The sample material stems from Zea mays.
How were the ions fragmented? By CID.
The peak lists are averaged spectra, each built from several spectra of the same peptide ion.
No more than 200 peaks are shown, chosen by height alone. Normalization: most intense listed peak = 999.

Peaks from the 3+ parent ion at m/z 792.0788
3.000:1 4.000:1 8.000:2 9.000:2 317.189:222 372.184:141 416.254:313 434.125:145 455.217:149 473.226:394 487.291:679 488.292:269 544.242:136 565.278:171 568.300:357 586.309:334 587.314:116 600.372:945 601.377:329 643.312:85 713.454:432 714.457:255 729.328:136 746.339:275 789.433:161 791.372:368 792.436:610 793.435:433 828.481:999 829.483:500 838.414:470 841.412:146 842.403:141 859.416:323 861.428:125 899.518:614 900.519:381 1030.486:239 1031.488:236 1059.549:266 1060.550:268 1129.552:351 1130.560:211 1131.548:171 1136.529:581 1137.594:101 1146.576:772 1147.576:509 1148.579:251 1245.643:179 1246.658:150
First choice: SAVNTIC[Carbamidomethyl]LGNVVSC[Carbamidomethyl]ADILAVAAR
Confidence: 0.99
Modifications: carbamidomethylation on C7 and carbamidomethylation on C14
Formula: C99H172N30O33S2
Calculated monoisotopic mass: 2373.2145 Da
Explained intensity: 79%
Peak annotations: 317.189 = y3, 372.184 = b4, 416.254 = y4, 434.125 = int SC[Carbamidomethyl]AD, 455.217 = b5-18, 473.226 = b5, 487.291 = y5, 488.292 = y5 iso1, 565.278 = y11-17^2+, 568.300 = b6-18, 586.309 = b6, 587.314 = b6 iso1, 600.372 = y6, 601.377 = y6 iso1, 713.454 = y7, 714.457 = y7 iso1, 746.339 = b7, 828.481 = y8, 829.483 = y8 iso1, 841.412 = b8-18, 842.403 = b8-17, 859.416 = b8, 899.518 = y9, 900.519 = y9 iso1, 1030.486 = b10, 1031.488 = b10 iso1, 1059.549 = y10, 1060.550 = y10 iso1, 1129.552 = b11, 1130.560 = b11 iso1, 1131.548 = b11 iso2, 1146.576 = y11, 1147.576 = y11 iso1, 1148.579 = y11 iso2, 1245.643 = y12, 1246.658 = y12 iso1